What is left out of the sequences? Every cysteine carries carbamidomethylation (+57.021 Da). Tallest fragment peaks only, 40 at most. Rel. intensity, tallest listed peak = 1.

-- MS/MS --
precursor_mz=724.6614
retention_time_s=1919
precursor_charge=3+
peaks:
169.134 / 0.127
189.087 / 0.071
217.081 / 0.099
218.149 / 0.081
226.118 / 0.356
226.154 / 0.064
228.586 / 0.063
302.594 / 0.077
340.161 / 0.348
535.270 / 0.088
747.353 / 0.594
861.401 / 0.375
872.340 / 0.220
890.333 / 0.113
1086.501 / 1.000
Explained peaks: 189.087 [a2], 217.081 [b2], 218.149 [y2], 226.118 [internal PQ], 340.161 [internal PQN], 535.270 [y5], 747.353 [y7], 872.340 [b10-H2O], 1086.501 [y10]
Peptide matches:
1) SEGSDAQASGPVPQNPDSTEAK: 90%
Elemental formula: C87H138N26O39
Theoretical neutral mass: 2170.9614 Da
Mass error: +0.4 ppm
Intensity explained: 78%

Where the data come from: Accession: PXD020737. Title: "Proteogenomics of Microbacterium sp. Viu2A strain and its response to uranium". Biological source: Microbacterium sp. Experimental condition: strain: Viu2A. The enzyme used for digestion was trypsin. Data were collected on Q Exactive HF.